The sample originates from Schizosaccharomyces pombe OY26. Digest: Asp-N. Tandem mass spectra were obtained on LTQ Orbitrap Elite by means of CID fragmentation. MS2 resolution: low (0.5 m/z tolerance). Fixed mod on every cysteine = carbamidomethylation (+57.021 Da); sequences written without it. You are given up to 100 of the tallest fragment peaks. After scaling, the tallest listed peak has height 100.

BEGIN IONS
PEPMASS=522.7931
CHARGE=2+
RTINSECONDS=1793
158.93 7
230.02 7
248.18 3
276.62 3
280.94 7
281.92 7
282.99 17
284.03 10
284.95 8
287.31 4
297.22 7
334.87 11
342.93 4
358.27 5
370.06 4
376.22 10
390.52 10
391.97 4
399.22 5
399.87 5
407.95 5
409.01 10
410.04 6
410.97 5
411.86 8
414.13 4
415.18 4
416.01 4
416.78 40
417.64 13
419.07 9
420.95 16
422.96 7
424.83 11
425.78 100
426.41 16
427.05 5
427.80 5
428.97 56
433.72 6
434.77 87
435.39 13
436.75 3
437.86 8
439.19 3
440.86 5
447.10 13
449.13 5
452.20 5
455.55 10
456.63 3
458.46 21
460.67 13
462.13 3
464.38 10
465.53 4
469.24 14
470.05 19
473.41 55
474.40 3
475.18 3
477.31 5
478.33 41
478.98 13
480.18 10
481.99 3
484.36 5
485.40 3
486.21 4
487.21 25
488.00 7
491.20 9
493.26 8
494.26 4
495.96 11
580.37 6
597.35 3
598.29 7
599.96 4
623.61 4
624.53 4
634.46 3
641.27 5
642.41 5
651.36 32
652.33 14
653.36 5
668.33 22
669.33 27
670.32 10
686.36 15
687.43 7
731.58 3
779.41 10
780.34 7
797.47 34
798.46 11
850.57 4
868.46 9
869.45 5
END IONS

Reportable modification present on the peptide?
Negative.

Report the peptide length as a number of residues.
The peptide is 10 residues long.

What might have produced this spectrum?
EAIRQAKASA, 0.99

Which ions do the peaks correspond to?
m/z 230.02: y3-H2O
m/z 248.18: y3
m/z 376.22: y4
m/z 434.77: b8++
m/z 447.10: y5
m/z 452.20: b4-H2O
m/z 458.46: y9++
m/z 470.05: b4
m/z 478.33: b9++
m/z 598.29: b5
m/z 651.36: b6-H2O
m/z 652.33: b6-H2O iso1
m/z 669.33: b6
m/z 670.32: b6 iso1
m/z 779.41: b7-H2O
m/z 797.47: b7
m/z 798.46: b7 iso1
m/z 868.46: b8
m/z 869.45: b8 iso1

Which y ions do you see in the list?
y3, y4, y5 and y9.

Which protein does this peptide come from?
Large ribosomal subunit protein eL29 (rpl29, Q92366), residues 52 to 61.

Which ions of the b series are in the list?
b4, b5, b6, b7, b8 and b9.

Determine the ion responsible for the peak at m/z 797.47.
Peak at m/z 797.47, assigned b7: the first 7 residues (EAIRQAK), charge 1+.